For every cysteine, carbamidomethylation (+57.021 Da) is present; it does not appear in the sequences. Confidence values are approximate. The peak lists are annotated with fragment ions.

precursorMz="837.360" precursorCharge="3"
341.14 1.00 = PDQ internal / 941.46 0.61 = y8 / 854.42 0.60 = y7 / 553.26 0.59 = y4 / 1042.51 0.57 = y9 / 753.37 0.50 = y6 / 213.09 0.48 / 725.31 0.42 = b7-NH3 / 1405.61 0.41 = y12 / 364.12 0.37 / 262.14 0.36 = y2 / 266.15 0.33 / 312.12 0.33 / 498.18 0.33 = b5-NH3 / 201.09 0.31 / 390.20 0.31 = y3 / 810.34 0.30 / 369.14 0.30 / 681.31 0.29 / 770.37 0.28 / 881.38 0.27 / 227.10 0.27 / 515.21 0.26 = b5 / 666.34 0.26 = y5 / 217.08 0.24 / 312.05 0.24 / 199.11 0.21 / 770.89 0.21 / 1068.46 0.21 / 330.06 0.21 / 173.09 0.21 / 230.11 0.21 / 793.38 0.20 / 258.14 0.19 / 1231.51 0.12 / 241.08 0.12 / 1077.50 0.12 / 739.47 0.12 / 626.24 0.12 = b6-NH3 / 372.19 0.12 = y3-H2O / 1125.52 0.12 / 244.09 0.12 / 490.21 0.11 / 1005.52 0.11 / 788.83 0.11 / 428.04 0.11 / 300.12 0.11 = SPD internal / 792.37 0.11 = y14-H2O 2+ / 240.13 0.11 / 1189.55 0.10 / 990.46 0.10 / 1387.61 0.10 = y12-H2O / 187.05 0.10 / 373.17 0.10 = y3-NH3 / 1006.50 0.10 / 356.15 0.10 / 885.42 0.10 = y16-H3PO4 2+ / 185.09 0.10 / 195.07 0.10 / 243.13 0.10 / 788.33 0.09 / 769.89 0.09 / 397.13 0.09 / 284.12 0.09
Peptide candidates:
1. QSSPDQVS(ph)PVSEM(ox)TSTSLYQDK [0.98]
Elemental formula: C100H161N26O45PS
Calculated monoisotopic mass: 2509.0567 Da
Intensity explained: 46%
Backbone bonds with an ion: 10 of 21
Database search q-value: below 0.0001
Observed mass: 2509.058 Da
Residues whose order the peaks leave open: Q1-D5, Q6-V10, S11-M13, D21-K22

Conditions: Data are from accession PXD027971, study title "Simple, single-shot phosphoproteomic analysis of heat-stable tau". Species listed for the study: Macaca mulatta and Rattus norvegicus. Experimental condition: material: dorsolateral prefrontal cortex; time: 15.5 years of age; age group: young; extract: heat-stable fraction, TiO2 phosphopeptide enrichment. Proteins were proteolysed with trypsin. The measurements were made on Q Exactive.